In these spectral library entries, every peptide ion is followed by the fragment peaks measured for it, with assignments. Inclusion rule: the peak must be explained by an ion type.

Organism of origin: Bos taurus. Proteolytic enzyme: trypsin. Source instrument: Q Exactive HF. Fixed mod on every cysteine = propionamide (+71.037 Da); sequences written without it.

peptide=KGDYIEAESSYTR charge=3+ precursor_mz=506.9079
#1 136.076 | 722 immonium Y
#2 175.119 | 673 y1
#3 276.166 | 262 y2
#4 439.230 | 453 y3
#5 464.213 | 377 b4
#6 526.262 | 321 y4
#7 577.299 | 702 b5
#8 613.296 | 999 y5
#9 706.339 | 471 b6
#10 777.381 | 299 b7
#11 813.380 | 395 y7
Match confidence: confident, 99%

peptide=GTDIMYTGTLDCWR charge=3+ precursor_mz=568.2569
#1 131.081 | 393 a2
#2 136.076 | 475 immonium Y
#3 141.066 | 244 b2-H2O
#4 159.076 | 333 b2
#5 159.092 | 100 immonium W
#6 175.119 | 321 y1
#7 187.144 | 117 TL-CO internal
#8 197.129 | 120 TL-H2O internal
#9 201.123 | 465 DI-CO internal
#10 215.138 | 65 TL internal
#11 217.137 | 95 IM-CO internal
#12 229.117 | 246 DI internal
#13 237.124 | 84 YT-CO internal
#14 245.131 | 76 IM internal
#15 256.092 | 339 b3-H2O
#16 265.118 | 78 YT internal
#17 267.116 | 317 MY-CO internal
#18 268.123 | 66 y3^2
#19 274.103 | 279 b3
#20 295.110 | 100 MY internal
#21 359.192 | 123 a4
#22 360.157 | 132 DIM internal
#23 361.198 | 135 y2
#24 387.185 | 70 b4
#25 452.210 | 82 y7-H2O^2
#26 500.218 | 64 b5-H2O
#27 502.734 | 81 y8-H2O^2
#28 535.243 | 523 y3
#29 584.262 | 56 y9-H2O^2
#30 650.270 | 999 y4
#31 763.354 | 387 y5
#32 864.405 | 97 y6
#33 903.418 | 186 y7-H2O
#34 904.407 | 127 y7-NH3
#35 921.425 | 284 y7
#36 1004.462 | 263 y8-H2O
#37 1022.477 | 179 y8
#38 1167.518 | 140 y9-H2O
#39 1185.519 | 61 y9
Match confidence: confident, 99%